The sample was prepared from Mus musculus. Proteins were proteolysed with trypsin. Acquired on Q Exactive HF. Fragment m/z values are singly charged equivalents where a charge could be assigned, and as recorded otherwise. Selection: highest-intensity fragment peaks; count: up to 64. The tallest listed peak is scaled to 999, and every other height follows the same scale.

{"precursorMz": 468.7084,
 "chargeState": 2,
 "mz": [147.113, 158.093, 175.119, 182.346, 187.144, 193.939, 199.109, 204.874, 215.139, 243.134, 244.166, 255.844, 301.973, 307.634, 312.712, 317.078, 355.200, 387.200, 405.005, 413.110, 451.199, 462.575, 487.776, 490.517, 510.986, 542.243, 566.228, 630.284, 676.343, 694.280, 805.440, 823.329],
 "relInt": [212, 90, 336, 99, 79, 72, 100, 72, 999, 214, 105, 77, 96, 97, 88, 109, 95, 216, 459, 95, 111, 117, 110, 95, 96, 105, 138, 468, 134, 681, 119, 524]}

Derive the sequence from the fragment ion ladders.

For precursor m/z 468.7084 and charge 2+: neutral mass 935.402 Da.

y ladder from the C-terminus, baseline water + proton = 19.018:
y1 175.119: +156.101 = R
y3 451.199: +276.080 = a gap (could be E + M(+15.99), in either order)
y4 566.228: +115.029 = D
y5 694.280: +128.052 = Q
y6 823.329: +129.049 = E
Interval from the last y ion to the full peptide (MH+): 113.08 = L/I

From these steps alone: LEQD<276.080>R. Read L as L or I.

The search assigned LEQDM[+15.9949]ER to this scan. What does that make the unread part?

M[+15.9949]E accounts for the 276.080 gap (calc. 276.078).
Calculated mass 935.402 Da; observed 935.402 Da.

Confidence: 99%
Matched peaks: y1-NH3 at 158.093 | y1 at 175.119 | a2 at 215.139 | b2 at 243.134 | y3-CH4SO at 387.200 | y3 at 451.199 | y4 at 566.228 | y5-CH4SO at 630.284 | y5 at 694.280 | y6 at 823.329